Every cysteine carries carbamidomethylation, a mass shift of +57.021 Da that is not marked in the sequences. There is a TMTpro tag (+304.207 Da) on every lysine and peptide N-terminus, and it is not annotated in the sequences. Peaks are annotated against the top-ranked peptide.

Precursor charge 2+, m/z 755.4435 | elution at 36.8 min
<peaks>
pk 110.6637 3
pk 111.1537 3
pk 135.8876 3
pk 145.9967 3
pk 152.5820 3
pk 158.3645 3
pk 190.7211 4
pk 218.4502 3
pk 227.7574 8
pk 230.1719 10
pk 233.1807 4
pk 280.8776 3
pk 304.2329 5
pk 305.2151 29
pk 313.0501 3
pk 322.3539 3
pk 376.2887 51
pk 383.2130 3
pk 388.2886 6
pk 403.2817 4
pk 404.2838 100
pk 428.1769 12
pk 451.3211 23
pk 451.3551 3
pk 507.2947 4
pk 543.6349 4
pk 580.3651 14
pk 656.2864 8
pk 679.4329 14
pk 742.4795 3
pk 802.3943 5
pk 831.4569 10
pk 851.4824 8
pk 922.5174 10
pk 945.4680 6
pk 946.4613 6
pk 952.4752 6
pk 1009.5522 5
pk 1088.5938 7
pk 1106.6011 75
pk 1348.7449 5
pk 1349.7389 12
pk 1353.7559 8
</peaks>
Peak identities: 451.3211 y1 +K, 580.3651 y2 +E, 679.4329 y3 +V, 851.4824 y5 +GD, 922.5174 y6 +A, 1009.5522 y7 +S, 1106.6011 y8 +P, 404.2838 b1 +V, 831.4569 b6, 1088.5938 y8-H2O, 376.2887 a1, 428.1769 internal-PSAGD, 305.2151 cleaved tag
Match: VPSAGDVEK
How sure: 99%
PTMs: only the fixed ones
Mass error: +1.9 ppm
Explained intensity: 71%
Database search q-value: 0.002
Taxon: Homo sapiens
Residues whose order the peaks leave open: G5-D6

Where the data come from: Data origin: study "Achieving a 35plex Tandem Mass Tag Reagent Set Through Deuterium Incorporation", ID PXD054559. The sample material stems from Homo sapiens. Recorded for this sample: material: cells. The sample was digested using trypsin. The fragmentation method was HCD.